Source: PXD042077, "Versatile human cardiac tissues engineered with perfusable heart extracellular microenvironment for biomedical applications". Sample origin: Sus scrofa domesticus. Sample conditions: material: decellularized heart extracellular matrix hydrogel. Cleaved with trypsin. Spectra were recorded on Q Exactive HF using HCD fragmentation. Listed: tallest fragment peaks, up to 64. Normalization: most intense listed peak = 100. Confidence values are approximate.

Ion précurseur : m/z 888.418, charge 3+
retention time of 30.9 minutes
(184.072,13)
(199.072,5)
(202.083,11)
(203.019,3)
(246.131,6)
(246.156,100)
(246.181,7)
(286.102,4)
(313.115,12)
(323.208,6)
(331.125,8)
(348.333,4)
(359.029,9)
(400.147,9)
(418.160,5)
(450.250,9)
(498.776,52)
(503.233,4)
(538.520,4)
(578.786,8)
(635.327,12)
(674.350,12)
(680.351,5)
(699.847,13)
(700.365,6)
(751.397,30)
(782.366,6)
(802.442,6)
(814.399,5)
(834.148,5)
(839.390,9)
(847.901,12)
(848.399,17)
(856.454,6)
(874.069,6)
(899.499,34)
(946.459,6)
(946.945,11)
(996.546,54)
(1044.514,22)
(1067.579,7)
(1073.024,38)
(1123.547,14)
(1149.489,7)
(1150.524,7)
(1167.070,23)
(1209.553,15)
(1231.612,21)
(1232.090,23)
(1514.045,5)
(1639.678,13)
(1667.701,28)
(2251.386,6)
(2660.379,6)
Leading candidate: [Carbamidomethyl]-GSESTGPVTC[Carbamidomethyl]RDEYAPPKAELDAR (75%)
Observed mass: 2662.232 Da
Identified fragments: b2-H2O = 184.072; b2 = 202.083; y2 = 246.156; b3-H2O = 313.115; internal PPK = 323.208; b3 = 331.125; b4-H2O = 400.147; b4 = 418.160; y8++ = 450.250; y9++ = 498.776; y6 = 674.350; y12++ = 680.351; y7 = 802.442; y8 = 899.499; y16++ = 946.459; y9 = 996.546; y18++ = 1044.514; y10 = 1067.579; y19++ = 1073.024; y20++ = 1123.547; y21++ = 1167.070; b22++ = 1209.553; b15 = 1667.701